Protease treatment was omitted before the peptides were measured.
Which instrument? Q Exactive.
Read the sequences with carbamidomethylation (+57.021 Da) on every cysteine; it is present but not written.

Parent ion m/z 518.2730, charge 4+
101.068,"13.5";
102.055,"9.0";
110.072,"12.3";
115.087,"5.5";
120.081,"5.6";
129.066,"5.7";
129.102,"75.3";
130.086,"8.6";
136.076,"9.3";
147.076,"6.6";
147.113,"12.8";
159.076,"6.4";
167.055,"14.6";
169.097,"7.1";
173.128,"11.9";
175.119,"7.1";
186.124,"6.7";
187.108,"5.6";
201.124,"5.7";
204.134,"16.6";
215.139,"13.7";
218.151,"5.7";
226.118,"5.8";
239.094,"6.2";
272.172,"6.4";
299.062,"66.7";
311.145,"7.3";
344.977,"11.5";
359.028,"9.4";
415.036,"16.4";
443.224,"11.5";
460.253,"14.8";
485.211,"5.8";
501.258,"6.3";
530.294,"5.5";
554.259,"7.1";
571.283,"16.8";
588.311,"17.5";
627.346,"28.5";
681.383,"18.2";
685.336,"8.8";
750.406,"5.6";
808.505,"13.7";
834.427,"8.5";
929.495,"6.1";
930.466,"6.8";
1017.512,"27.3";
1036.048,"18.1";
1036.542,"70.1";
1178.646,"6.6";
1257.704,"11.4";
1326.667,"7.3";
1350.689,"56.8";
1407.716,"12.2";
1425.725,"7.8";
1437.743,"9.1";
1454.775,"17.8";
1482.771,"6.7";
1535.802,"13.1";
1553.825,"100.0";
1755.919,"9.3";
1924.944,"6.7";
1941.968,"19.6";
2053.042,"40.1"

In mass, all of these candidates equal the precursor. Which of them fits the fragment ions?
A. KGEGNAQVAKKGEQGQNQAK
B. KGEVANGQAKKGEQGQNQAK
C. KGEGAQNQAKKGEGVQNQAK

C, KGEGAQNQAKKGEGVQNQAK.

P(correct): 99%
Assigned peaks:
- 102.055: immonium E
- 129.102: y1-H2O
- 130.086: y1-NH3
- 147.113: y1
- 169.097: b2-NH3
- 186.124: b2
- 201.124: y2-NH3
- 218.151: y2
- 443.224: b5
- 460.253: y4
- 554.259: b6-NH3
- 571.283: b6
- 588.311: y5
- 685.336: b7
- 750.406: y14²⁺
- 930.466: y9
- 1257.704: y12
- 1326.667: b13
- 1454.775: a15
- 1482.771: b15
- 1755.919: y17
- 1924.944: y19-NH3
- 1941.968: y19